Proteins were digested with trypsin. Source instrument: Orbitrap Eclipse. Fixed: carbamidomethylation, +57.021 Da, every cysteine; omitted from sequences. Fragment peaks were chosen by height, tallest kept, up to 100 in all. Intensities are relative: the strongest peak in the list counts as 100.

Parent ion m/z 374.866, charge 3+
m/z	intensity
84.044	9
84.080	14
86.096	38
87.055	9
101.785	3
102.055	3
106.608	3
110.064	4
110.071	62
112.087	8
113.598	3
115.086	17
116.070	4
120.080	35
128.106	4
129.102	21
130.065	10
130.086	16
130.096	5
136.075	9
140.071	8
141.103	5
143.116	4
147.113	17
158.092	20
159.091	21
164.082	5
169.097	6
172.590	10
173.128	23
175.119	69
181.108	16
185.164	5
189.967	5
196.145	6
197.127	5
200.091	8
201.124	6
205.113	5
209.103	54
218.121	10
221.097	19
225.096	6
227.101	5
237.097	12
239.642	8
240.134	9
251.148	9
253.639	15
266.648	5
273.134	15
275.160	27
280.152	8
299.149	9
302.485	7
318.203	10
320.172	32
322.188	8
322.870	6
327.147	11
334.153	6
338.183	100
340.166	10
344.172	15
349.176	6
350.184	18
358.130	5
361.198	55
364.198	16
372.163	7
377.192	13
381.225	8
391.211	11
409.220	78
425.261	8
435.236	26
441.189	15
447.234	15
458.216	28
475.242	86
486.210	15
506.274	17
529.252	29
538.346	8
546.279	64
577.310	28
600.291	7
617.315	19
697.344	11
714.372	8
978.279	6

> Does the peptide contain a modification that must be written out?
Modifications to report: none.

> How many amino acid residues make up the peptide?
It has 10 residues.

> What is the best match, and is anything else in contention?
SIHAPAANWR
Assignment confidence: 0.99
Next best: none

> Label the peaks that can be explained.
86.096: immonium L/I | 87.055: immonium N | 110.071: immonium H | 112.087: immonium R-NH3 | 141.103: internal AP-CO | 158.092: y1-NH3 | 159.091: immonium W | 169.097: internal AP | 172.590: y2-NH3²⁺ | 173.128: a2 | 175.119: y1 | 181.108: internal HA-CO | 201.124: b2 | 205.113: b4²⁺ | 209.103: internal HA | 240.134: internal APA | 251.148: internal IH | 253.639: b5²⁺ | 280.152: b6-H2O²⁺ | 320.172: b3-H2O | 322.188: internal IHA | 338.183: b3 | 344.172: y2-NH3 | 349.176: y6-NH3²⁺ | 361.198: y2 | 377.192: internal HAPA | 381.225: a4 | 391.211: b4-H2O | 409.220: b4 | 458.216: y3-NH3 | 475.242: y3 | 506.274: b5 | 529.252: y4-NH3 | 546.279: y4 | 577.310: b6 | 600.291: y5-NH3 | 617.315: y5 | 697.344: y6-NH3 | 714.372: y6

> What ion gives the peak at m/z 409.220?
The signal at m/z 409.220 corresponds to b4, namely the first 4 residues (SIHA), charge 1+.

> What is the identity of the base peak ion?
Identity of m/z 338.183: b3 - the first 3 residues (SIH), charge 1+.